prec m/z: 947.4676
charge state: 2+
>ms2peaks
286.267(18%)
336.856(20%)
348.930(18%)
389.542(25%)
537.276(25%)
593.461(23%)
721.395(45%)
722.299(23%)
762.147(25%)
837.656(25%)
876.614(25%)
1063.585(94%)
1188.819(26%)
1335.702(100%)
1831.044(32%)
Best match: EETQANSASALAAIFQSR
Chance of being right: 0.60
Alternatives: nothing close
Precursor neutral mass: 1892.921 Da
Marked peaks: y4 = 537.276, y6 = 721.395, y10 = 1063.585, y13 = 1335.702

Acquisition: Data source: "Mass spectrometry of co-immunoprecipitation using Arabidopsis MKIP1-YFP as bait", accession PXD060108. The sample material stems from Arabidopsis thaliana. Experimental condition: strain: Col-0; extract: anti-YFP co-immunoprecipitate. Cleavage enzyme: trypsin. Recorded on Q Exactive. Charge deconvolution was applied to those fragments whose charge was readable.